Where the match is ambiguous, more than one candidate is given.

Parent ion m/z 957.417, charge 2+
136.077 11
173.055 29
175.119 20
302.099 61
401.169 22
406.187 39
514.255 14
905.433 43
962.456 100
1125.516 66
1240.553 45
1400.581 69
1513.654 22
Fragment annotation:
| m/z | ion |
|---|---|
| 175.119 | y1 +R |
| 406.187 | y3 +AC(+57.02) |
| 905.433 | y8 |
| 962.456 | y9 +G |
| 1125.516 | y10 +Y |
| 1240.553 | y11 +D |
| 1400.581 | y12 +C(+57.02) |
| 1513.654 | y13 +L |
| 173.055 | b2 +GD |
| 302.099 | b3 +E |
| 401.169 | b4 +V |
| 514.255 | b5 +L |
| 136.077 | imm Y |
Proposed peptides:
1. GDEVLC(+57.02)DYGPMGTIAC(+57.02)R, probability 0.99
Matched intensity: 100% | Bonds covered: 10 of 16 | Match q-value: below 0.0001 | Precursor neutral mass: 1912.819 Da

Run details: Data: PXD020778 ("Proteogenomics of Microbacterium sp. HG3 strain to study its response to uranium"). Sample organism: Microbacterium sp. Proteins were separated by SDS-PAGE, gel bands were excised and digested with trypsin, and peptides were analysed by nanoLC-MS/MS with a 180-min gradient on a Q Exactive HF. Sample conditions: strain: HG3. The digest was prepared with trypsin. Data were collected on Q Exactive HF.